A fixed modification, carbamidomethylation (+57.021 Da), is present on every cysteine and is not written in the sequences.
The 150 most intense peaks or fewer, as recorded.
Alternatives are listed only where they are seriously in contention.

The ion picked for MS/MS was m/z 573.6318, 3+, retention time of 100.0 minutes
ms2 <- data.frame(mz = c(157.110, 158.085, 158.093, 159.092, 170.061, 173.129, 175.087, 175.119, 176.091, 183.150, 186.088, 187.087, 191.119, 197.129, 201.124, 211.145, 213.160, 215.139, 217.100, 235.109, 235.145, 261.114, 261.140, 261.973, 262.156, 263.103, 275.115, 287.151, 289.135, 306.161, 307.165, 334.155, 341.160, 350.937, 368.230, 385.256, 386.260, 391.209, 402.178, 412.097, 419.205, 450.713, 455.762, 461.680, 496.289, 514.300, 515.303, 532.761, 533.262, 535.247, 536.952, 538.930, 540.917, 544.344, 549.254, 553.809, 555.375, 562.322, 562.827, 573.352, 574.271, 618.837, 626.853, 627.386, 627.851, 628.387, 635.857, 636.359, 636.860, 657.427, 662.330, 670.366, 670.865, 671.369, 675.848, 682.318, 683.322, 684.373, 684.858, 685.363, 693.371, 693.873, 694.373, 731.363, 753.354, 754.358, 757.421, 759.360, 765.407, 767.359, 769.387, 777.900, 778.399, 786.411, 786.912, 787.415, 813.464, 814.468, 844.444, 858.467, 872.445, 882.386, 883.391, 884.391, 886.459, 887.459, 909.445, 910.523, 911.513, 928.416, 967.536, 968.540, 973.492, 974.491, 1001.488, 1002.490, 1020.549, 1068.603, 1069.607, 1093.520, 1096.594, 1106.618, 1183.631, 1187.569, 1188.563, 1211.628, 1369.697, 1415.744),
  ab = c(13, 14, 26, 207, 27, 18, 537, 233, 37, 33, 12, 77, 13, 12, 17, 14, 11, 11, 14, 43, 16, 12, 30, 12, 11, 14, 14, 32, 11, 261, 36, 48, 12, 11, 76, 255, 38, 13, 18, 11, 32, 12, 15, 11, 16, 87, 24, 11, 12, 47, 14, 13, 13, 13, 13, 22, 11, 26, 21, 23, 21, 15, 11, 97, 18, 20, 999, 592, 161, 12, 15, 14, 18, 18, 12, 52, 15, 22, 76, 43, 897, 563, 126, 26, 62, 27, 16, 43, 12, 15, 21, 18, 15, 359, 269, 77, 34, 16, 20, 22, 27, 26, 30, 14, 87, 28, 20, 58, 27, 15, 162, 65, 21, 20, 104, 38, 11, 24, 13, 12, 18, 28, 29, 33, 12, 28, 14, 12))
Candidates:
1. FWDFRGPWLEPLR (prob. 0.99)
Calculated mass: 1717.8729 Da; Precursor mass error: +0.4 ppm; Intensity explained: 73%; Bond coverage: 11 of 12; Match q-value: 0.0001; Organism: Chlamydomonas reinhardtii
Peak labels: 175.119: y1, 385.256: y3, 514.300: y4, 627.386: y5, 813.464: y6, 910.523: y7, 455.762: y7(2+), 967.536: y8, 562.322: y9(2+), 635.857: y10(2+), 693.371: y11(2+), 786.411: y12(2+), 334.155: b2, 157.110: y1-H2O, 158.093: y1-NH3, 368.230: y3-NH3, 496.289: y4-H2O, 1106.618: y9-NH3, 553.809: y9-NH3(2+), 626.853: y10-H2O(2+), 684.858: y11-NH3(2+), 777.900: y12-NH3(2+), 306.161: a2, 183.150: int. PL-CO, 211.145: int. PL, 235.109: int. DF-CO, 263.103: int. DF, 341.160: int. GPW, 419.205: int. DFR, 159.092: immonium W, 307.165: a2 iso1, 386.260: y3 iso1, 515.303: y4 iso1, 562.827: y9(2+) iso1, 628.387: y5 iso1, 636.359: y10(2+) iso1, 636.860: y10(2+) iso2, 685.363: y11-NH3(2+) iso1, 693.873: y11(2+) iso1, 694.373: y11(2+) iso2, 778.399: y12-NH3(2+) iso1, 786.912: y12(2+) iso1, 787.415: y12(2+) iso2, 814.468: y6 iso1, 968.540: y8 iso1

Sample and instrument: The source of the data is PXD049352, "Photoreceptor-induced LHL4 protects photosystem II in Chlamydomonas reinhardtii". Derived from Chlamydomonas reinhardtii. Enzymatic digestion was performed using trypsin. Instrument for these spectra: Orbitrap Exploris 480.